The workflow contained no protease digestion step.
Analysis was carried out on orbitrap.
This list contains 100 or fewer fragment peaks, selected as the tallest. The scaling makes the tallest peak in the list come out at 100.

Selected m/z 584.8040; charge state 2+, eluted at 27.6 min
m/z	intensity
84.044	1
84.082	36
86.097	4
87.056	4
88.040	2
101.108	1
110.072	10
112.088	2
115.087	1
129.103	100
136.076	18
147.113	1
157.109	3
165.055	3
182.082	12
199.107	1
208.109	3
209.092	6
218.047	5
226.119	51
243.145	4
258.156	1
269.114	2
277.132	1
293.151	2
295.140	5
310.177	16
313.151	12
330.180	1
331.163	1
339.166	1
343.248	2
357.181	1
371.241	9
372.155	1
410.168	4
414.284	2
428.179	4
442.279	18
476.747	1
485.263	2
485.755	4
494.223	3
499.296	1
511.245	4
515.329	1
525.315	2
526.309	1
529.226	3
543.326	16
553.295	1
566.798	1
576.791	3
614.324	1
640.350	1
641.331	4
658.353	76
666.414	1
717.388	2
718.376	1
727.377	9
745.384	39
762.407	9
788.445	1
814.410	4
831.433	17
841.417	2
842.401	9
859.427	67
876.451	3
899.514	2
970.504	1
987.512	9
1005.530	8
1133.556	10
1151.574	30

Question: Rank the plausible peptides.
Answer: RTLATDSNKY
ID confidence: 0.99
Other contenders: -

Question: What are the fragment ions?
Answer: 658.35 = b6+, 859.43 = b8+, 745.38 = b7+, 84.08 = immonium K-NH3, 442.28 = b4+, 136.08 = immonium Y, 831.43 = a8+, 543.33 = b5+, 310.18 = y2+, 182.08 = y1+, 371.24 = b3+, 727.38 = b7-H2O+, 842.40 = b8-NH3+, 86.10 = immonium L/I, 641.33 = b6-NH3+, 243.15 = internal NK, 87.06 = immonium N, 485.76 = b9-NH3++, 494.22 = y4-NH3+, 293.15 = y2-NH3+, 841.42 = b8-H2O+, 717.39 = a7+, 525.32 = b5-H2O+, 343.25 = a3+, 485.26 = b9-H2O++, 414.28 = a4+, 88.04 = immonium D, 112.09 = immonium R-NH3, 101.11 = immonium K, 970.50 = b9-NH3+, 258.16 = b2+, 515.33 = a5+, 330.18 = internal SNK

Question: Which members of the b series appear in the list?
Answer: b2, b3, b4, b5, b6, b7 and b8.

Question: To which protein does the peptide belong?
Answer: Interferon-related developmental regulator 2 (IFRD2, Q12894), residues 311 to 320.

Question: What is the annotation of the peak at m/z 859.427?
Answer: m/z 859.427 is assigned as b8+, that is, the first 8 residues (RTLATDSN), charge 1+.

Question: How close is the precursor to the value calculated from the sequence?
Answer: Error +4.3 ppm vs. calculated m/z 584.8015.